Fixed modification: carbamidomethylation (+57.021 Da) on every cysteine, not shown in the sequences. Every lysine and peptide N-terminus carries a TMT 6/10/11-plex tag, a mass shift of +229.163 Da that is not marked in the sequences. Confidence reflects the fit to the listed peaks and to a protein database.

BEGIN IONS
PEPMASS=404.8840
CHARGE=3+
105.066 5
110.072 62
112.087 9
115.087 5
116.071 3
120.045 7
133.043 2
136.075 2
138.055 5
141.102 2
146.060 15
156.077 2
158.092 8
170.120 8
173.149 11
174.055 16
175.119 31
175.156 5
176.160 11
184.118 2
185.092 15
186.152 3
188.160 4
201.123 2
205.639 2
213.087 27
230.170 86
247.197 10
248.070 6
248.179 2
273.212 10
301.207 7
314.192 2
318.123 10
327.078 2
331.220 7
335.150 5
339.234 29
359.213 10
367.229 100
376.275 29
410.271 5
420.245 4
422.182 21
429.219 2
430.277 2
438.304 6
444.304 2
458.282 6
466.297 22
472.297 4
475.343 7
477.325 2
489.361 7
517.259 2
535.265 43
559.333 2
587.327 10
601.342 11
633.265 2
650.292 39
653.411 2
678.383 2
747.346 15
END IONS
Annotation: 367.229 [b1+], 230.170 [intact tag], 110.072 [immonium H], 535.265 [y4+], 650.292 [y5+], 175.119 [y1+], 339.234 [a1+], 213.087 [int. PD], 466.297 [b2+], 422.182 [y3+], 185.092 [int. PD-CO], 747.346 [y6+], 318.123 [y2-NH3+], 112.087 [immonium R-NH3], 158.092 [y1-NH3+], 438.304 [a2+], 248.070 [int. SC], 335.150 [y2+], 201.123 [int. LS], 184.118 [b1++], 678.383 [b4+], 633.265 [y5-NH3+], 517.259 [y4-H2O+], 133.043 [immonium C(cam)]
Rank 1: HVPDLSCR
How sure: secure, 99%
Modified residues: only the fixed ones | Precursor mass error: +1.5 ppm | Matched intensity: 68% | Bond coverage: 7 of 7 | Protein: Serine/threonine-protein kinase Nek9 (NEK9, Q8TD19) | Location: 709-716 | Species: Homo sapiens | Observed mass: 1211.630 Da | Peptide ends: one end was not made by the enzyme | Order not shown by the fragments: none

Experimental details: Derived from Homo sapiens. Lysate mix (HEK293, K-562, placenta, HepG2) incubated with kinobeads and inhibitor dose series (30 uM start, 5-fold dilution); TMT labelled, no offline fractionation, Orbitrap LC-MS/MS. The sample: material: lysate mix of HEK293, K-562, HepG2 cells and placenta; method: kinobeads pull-down, TMT labelled. Digestion protease: trypsin.